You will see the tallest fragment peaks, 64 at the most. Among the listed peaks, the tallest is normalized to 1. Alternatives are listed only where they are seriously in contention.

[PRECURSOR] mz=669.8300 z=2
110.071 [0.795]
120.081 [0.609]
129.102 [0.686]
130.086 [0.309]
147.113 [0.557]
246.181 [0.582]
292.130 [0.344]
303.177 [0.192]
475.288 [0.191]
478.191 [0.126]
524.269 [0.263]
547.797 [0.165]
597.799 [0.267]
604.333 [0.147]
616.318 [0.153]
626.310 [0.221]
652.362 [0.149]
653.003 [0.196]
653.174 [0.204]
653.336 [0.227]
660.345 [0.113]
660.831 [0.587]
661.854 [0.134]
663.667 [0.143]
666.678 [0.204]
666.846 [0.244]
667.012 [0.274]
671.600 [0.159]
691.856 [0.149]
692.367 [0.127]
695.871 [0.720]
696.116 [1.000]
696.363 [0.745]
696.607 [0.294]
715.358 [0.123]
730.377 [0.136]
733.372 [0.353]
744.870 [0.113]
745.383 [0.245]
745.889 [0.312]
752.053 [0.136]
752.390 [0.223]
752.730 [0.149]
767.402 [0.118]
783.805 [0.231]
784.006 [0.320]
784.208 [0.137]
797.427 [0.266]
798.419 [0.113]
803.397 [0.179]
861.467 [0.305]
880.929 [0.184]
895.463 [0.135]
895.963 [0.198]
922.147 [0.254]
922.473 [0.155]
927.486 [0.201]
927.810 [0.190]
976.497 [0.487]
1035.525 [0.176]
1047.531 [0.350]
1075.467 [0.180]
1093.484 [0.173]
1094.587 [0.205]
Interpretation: SGFADKEEAGTVK
How sure: 0.99
Calculated monoisotopic mass: 1337.6463 Da
Precursor mass error: -0.6 ppm
Bond coverage: 10 of 12
Species: Akkermansia muciniphila
Order not fixed by the main ion series: A9-T11
Identified fragments:
F immonium 120.081
y(1)-H2O 129.102
y(1)-NH3 130.086
y(1) 147.113
y(2) 246.181
b(3) 292.130
y(5) 475.288
b(5) 478.191
y(10) 2+ 524.269
y(11) 2+ 597.799
y(6) 604.333
y(12) 2+ 626.310
p-H2O 2+ 660.831
y(7)-H2O 715.358
y(7) 733.372
y(8) 861.467
y(9) 976.497
y(10) 1047.531
b(11)-H2O 1075.467
b(11) 1093.484

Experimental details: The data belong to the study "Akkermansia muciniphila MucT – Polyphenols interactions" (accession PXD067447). The sample is from Akkermansia muciniphila ATCC BAA-835. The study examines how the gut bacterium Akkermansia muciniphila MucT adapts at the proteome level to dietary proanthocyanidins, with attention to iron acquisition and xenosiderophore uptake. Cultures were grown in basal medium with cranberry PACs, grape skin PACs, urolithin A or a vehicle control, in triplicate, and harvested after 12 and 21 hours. Recorded for this sample: strain: MucT (ATCC BAA-835); material: cells; medium: basal medium; treatment: vehicle control; time: 12 h. Digested with trypsin. Tandem mass spectra were obtained on Orbitrap Exploris 480 by means of HCD fragmentation.